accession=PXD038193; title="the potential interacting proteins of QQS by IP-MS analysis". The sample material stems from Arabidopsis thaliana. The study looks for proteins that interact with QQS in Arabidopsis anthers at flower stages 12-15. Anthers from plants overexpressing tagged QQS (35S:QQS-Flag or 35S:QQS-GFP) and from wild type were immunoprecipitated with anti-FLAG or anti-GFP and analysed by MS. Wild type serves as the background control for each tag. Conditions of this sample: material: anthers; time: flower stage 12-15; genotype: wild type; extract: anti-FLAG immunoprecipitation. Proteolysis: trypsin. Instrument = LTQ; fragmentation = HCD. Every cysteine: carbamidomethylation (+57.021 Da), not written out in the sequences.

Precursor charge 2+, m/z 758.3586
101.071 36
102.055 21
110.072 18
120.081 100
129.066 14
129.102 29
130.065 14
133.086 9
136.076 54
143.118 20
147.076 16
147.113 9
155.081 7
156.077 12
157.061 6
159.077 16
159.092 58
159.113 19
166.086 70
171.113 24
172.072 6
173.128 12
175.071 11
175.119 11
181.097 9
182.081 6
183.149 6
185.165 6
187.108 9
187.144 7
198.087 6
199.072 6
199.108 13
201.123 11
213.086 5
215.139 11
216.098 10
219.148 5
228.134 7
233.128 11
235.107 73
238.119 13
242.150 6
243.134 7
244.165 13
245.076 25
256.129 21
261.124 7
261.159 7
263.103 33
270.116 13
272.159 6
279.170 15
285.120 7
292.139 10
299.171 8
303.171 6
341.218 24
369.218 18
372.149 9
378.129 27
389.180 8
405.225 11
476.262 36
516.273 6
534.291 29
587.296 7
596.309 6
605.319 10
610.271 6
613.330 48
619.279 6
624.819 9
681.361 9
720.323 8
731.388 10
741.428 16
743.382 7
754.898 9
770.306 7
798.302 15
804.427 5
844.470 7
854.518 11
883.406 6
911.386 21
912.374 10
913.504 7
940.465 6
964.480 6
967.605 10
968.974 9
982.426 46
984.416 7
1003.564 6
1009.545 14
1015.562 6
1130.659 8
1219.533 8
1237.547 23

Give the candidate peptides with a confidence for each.
DFDEPGHLAPTGLF (confidence 0.99)

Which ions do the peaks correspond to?
102.055 = imm. E | 110.072 = imm. H | 120.081 = imm. F | 166.086 = y1 | 235.107 = a2 | 238.119 = int PTG-H2O | 256.129 = int PTG | 261.159 = y2-H2O | 263.103 = b2 | 272.159 = int TGL | 279.170 = y2 | 292.139 = int PGH | 378.129 = b3 | 405.225 = int PGHL | 476.262 = int PGHLA | 534.291 = y5 | 610.271 = b12-H2O 2+ | 619.279 = b12 2+ | 770.306 = a7 | 798.302 = b7 | 911.386 = b8 | 982.426 = b9 | 1009.545 = y10 | 1219.533 = b12-H2O | 1237.547 = b12

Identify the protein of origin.
Profilin-4 (PRF4, Q38904), residues 56 to 69 (not unique: other genes encoding it, 1).

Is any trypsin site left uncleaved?
None.

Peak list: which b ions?
b2, b3, b7, b8, b9 and b12.